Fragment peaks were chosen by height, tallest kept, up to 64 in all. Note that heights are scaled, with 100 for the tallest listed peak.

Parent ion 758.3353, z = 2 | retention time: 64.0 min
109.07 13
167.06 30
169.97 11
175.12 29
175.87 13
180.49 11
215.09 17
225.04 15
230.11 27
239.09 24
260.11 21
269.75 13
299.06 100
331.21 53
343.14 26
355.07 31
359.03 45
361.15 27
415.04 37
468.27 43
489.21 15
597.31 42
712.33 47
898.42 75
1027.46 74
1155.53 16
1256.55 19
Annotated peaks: {"y1": 175.12, "TQ internal": 230.11, "b3": 260.11, "y3": 331.21, "b4-H2O": 343.14, "b4": 361.15, "y4": 468.27, "b5": 489.21, "y5": 597.31, "y6": 712.33, "y7": 898.42, "y8": 1027.46, "y9": 1155.53}
Best hit: AGMTQEWDEHGVR
Assignment confidence: high
Mods: none
Monoisotopic mass: 1514.6572 Da
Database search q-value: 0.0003
From protein: Large ribosomal subunit protein uL3m (CHLRE_01g022250v5, A0A2K3E681)
Protein positions: 147-159
Species: Chlamydomonas reinhardtii
Order not shown by the fragments: A1-M3, G11-V12

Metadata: The biological material was derived from Chlamydomonas reinhardtii. For digestion, trypsin was used. Source instrument: Q Exactive.